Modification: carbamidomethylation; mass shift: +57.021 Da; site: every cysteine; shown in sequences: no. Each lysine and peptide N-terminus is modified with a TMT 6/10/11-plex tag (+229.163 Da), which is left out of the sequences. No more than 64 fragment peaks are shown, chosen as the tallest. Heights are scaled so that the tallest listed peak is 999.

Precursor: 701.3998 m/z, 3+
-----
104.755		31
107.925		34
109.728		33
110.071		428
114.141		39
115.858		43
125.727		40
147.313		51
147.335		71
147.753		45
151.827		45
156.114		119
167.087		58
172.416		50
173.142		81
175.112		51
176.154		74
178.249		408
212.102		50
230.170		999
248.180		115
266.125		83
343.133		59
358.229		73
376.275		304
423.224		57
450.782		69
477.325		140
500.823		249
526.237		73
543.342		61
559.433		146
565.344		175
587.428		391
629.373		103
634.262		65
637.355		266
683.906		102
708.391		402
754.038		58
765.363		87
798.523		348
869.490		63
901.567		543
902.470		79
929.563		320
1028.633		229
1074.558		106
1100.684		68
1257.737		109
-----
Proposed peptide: KPNMVTAGHACTK (99%)
Theoretical neutral mass: 2101.1745 Da; Precursor error: +1.5 ppm; Cleavages seen: 11 of 12; Peptide ends: one end was not made by the enzyme
Fragment matches: 110.071 = imm H, 212.102 = int(PN), 230.170 = cleaved tag, 266.125 = int(AGH), 376.275 = y1, 423.224 = y5^2+, 477.325 = y2, 559.433 = a1, 565.344 = b6^2+, 587.428 = b1, 629.373 = b8^2+, 637.355 = y3, 708.391 = y4, 798.523 = b3, 901.567 = a4, 902.470 = y6, 929.563 = b4, 1028.633 = b5, 1074.558 = y8, 1257.737 = b8

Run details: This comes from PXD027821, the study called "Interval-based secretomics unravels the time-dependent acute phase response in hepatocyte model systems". The biological source of the sample is Homo sapiens. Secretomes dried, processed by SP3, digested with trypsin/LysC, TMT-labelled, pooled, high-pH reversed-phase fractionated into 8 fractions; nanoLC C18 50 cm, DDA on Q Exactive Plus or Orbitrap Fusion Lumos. Experimental condition: material: secretome (cell culture supernatant). Digest: trypsin.